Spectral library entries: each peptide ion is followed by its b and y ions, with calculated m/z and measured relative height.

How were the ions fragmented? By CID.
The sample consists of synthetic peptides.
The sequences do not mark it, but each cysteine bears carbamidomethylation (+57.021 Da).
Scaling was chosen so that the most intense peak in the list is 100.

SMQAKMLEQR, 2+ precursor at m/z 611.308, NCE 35
> 175.119,4% "y(1)"
> 219.080,5% "b(2)"
> 303.178,57% "y(2)"
> 339.159,1% "b(6) 2+"
> 347.138,18% "b(3)"
> 395.701,1% "b(7) 2+"
> 402.723,6% "y(6) 2+"
> 418.175,34% "b(4)"
> 432.220,22% "y(3)"
> 438.242,5% "y(7) 2+"
> 460.222,2% "b(8) 2+"
> 502.271,47% "y(8) 2+"
> 524.252,3% "b(9) 2+"
> 545.304,46% "y(4)"
> 546.270,38% "b(5)"
> 567.792,22% "y(9) 2+"
> 676.345,100% "y(5)"
> 677.311,47% "b(6)"
> 790.395,16% "b(7)"
> 804.440,59% "y(6)"
> 875.477,55% "y(7)"
> 919.438,48% "b(8)"
> 1003.535,19% "y(8)"
> 1047.496,10% "b(9)"
> 1134.576,1% "y(9)"

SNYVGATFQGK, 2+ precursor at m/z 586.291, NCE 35
> 202.082,11% "b(2)"
> 204.134,3% "y(2)"
> 326.177,1% "y(6) 2+"
> 332.193,4% "y(3)"
> 365.146,37% "b(3)"
> 404.222,1% "y(8) 2+"
> 464.214,33% "b(4)"
> 479.261,11% "y(4)"
> 485.753,11% "y(9) 2+"
> 521.235,4% "b(5)"
> 542.775,1% "y(10) 2+"
> 580.309,10% "y(5)"
> 592.273,1% "b(6)"
> 651.346,11% "y(6)"
> 693.320,4% "b(7)"
> 708.367,100% "y(7)"
> 807.436,44% "y(8)"
> 840.389,1% "b(8)"
> 968.447,6% "b(9)"
> 970.499,21% "y(9)"
> 1025.469,1% "b(10)"
> 1084.542,1% "y(10)"

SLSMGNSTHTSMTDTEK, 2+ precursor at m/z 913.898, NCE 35
> 276.155,1% "y(2)"
> 288.155,2% "b(3)"
> 377.203,23% "y(3)"
> 419.196,1% "b(4)"
> 458.203,2% "b(9) 2+"
> 476.217,1% "b(5)"
> 492.230,10% "y(4)"
> 508.727,1% "b(10) 2+"
> 525.232,1% "y(9) 2+"
> 575.756,4% "y(10) 2+"
> 590.260,3% "b(6)"
> 593.278,16% "y(5)"
> 619.272,1% "y(11) 2+"
> 668.287,1% "b(13) 2+"
> 676.293,8% "y(12) 2+"
> 677.292,5% "b(7)"
> 704.804,26% "y(13) 2+"
> 724.318,16% "y(6)"
> 725.800,4% "b(14) 2+"
> 770.324,38% "y(14) 2+"
> 776.324,3% "b(15) 2+"
> 778.340,4% "b(8)"
> 811.350,47% "y(7)"
> 813.840,100% "y(15) 2+"
> 840.846,3% "b(16) 2+"
> 870.382,7% "y(16) 2+"
> 1016.447,27% "b(10)"
> 1049.457,56% "y(9)"
> 1103.479,9% "b(11)"
> 1150.505,41% "y(10)"
> 1234.519,17% "b(12)"
> 1237.536,34% "y(11)"
> 1335.567,12% "b(13)"
> 1351.579,16% "y(12)"
> 1408.601,37% "y(13)"
> 1450.594,48% "b(14)"
> 1539.641,5% "y(14)"
> 1551.641,7% "b(15)"
> 1626.673,6% "y(15)"
> 1680.684,15% "b(16)"

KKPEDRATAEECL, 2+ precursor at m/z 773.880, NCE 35
> 257.197,5% "b(2)"
> 292.133,4% "y(2)"
> 354.250,1% "b(3)"
> 377.714,1% "b(6) 2+"
> 413.233,1% "b(7) 2+"
> 421.175,2% "y(3)"
> 475.224,1% "y(8) 2+"
> 483.293,4% "b(4)"
> 499.275,1% "b(9) 2+"
> 550.218,1% "y(4)"
> 563.796,4% "b(10) 2+"
> 597.259,1% "y(10) 2+"
> 598.320,12% "b(5)"
> 621.255,2% "y(5)"
> 628.318,13% "b(11) 2+"
> 645.785,16% "y(11) 2+"
> 708.333,26% "b(12) 2+"
> 709.833,68% "y(12) 2+"
> 722.303,2% "y(6)"
> 754.421,3% "b(6)"
> 793.340,1% "y(7)"
> 825.458,3% "b(7)"
> 926.505,3% "b(8)"
> 949.441,25% "y(8)"
> 997.543,7% "b(9)"
> 1064.468,12% "y(9)"
> 1126.585,10% "b(10)"
> 1193.510,2% "y(10)"
> 1255.628,6% "b(11)"
> 1290.563,100% "y(11)"
> 1415.658,1% "b(12)"
> 1418.658,2% "y(12)"